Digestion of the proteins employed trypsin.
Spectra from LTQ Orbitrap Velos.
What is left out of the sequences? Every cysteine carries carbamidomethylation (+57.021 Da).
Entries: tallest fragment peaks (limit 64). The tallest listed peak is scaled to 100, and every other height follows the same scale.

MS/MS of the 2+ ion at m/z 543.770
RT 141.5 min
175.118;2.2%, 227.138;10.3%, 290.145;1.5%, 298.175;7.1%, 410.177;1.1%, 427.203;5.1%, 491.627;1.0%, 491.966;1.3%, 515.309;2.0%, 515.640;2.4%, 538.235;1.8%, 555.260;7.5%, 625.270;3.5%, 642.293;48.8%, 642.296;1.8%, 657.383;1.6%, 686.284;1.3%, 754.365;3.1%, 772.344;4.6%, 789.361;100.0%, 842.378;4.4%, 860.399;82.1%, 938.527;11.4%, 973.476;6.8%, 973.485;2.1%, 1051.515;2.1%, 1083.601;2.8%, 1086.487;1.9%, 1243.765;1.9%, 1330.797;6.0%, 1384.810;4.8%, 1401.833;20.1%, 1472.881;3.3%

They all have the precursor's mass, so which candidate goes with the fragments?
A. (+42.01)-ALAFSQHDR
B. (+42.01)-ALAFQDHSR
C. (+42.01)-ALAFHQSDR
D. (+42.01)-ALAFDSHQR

It's A: (+42.01)-ALAFSQHDR. b and y ions that find a matching peak: 10 for A, 7 for B, 8 for C and 7 for D.

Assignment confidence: high
Peak labels:
y1+ 175.118
b2+ 227.138
y2+ 290.145
b3+ 298.175
y3-NH3+ 410.177
y3+ 427.203
y4-NH3+ 538.235
y4+ 555.260
y5-NH3+ 625.270
y5+ 642.296
y6+ 789.361
y7+ 860.399
y8+ 973.485